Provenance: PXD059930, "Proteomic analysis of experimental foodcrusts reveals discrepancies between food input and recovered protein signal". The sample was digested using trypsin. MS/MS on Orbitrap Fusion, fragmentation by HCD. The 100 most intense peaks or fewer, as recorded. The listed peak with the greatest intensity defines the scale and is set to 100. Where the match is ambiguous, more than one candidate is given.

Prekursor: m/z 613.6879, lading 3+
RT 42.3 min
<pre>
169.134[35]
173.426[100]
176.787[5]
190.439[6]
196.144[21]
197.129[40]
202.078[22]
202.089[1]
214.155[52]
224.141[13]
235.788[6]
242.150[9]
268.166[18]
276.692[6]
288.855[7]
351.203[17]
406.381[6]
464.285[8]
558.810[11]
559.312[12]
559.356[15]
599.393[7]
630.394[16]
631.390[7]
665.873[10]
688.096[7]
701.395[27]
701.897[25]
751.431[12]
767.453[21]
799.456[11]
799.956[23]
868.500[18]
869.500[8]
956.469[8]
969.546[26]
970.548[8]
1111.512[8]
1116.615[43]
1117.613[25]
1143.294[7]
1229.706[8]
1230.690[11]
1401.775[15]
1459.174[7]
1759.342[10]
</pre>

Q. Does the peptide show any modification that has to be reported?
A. No, there is none to report.

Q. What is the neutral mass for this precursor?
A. Subtract 1.00728 from the m/z and multiply the result by 3: 1838.042 Da.

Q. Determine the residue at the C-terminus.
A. That is arginine (R).

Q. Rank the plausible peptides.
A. QLPVATIFTTHATLLGR (prob. 99%)

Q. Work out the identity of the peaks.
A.
m/z 559.356: y5
m/z 630.394: y6
m/z 767.453: y7
m/z 868.500: y8
m/z 969.546: y9
m/z 1116.615: y10
m/z 558.810: y10²⁺
m/z 1229.706: y11
m/z 665.873: y12²⁺
m/z 1401.775: y13
m/z 701.395: y13²⁺
m/z 799.456: y15²⁺
m/z 242.150: b2
m/z 224.141: b2-H2O
m/z 214.155: a2
m/z 169.134: internal PV-CO
m/z 197.129: internal PV
m/z 268.166: internal PVA
m/z 559.312: y10²⁺ M+1
m/z 701.897: y13²⁺ M+1
m/z 869.500: y8 M+1
m/z 970.548: y9 M+1
m/z 1117.613: y10 M+1

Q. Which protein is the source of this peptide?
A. Glycogen [starch] synthase (LOC106606415, A0ABM3EXF6, Salmo salar), residues 195 to 211; the same sequence is also encoded elsewhere (other genes: 1).

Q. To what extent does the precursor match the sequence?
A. Theory gives m/z 613.6877; the error is then +0.2 ppm.

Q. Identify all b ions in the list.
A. b2.